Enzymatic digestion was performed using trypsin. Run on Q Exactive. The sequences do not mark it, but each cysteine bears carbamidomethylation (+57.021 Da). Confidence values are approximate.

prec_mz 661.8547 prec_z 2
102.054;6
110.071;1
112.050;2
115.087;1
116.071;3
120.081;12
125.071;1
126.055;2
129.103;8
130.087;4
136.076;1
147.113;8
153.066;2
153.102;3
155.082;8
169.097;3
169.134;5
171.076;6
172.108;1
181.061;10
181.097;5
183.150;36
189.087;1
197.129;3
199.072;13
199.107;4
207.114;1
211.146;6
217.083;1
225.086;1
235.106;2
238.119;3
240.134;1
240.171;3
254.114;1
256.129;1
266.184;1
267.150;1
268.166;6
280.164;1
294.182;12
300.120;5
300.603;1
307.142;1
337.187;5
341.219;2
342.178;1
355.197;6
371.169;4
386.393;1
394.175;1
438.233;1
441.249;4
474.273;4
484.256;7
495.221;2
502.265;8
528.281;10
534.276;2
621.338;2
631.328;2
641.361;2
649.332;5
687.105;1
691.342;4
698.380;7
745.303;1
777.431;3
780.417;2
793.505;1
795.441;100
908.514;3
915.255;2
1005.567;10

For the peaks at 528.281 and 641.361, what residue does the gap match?
The interval measures 113.080 and matches leucine or isoleucine (L/I), residue mass 113.084.

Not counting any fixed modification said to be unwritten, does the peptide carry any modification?
No, none.

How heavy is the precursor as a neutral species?
Using (m/z − 1.00728) × 2, the mass is 1321.695 Da.

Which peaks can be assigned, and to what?
147.113 → y1 +K
294.182 → y2 +F
441.249 → y3 +F
528.281 → y4 +S
641.361 → y5 +L
698.380 → y6 +G
795.441 → y7 +P
908.514 → y8 +I
1005.567 → y9 +P
217.083 → b2 +ES
129.103 → y1-H2O
130.087 → y1-NH3
777.431 → y7-H2O
199.072 → b2-H2O
300.120 → b3-H2O
102.054 → a1
189.087 → a2
155.082 → int(PG)
181.097 → int(TP-H2O)
183.150 → int(PI-CO)
199.107 → int(TP)
207.114 → int(SF-CO)
211.146 → int(PI)
235.106 → int(SF)
268.166 → int(IPG)
355.197 → int(PGLS)
502.265 → int(PGLSF)
649.332 → int(PGLSFF)
120.081 → F immonium

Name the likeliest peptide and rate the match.
ESTPIPGLSFFK
Match confidence: 0.99
Alternatives: -

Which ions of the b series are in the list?
b2.

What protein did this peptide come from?
Peptidase M16 domain-containing protein (TPE_0593, S6A825, Treponema pedis), residues 27 to 38.

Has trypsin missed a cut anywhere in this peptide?
None present.

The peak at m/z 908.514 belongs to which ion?
Identity of m/z 908.514: y8 - the last 8 residues (IPGLSFFK), charge 1+.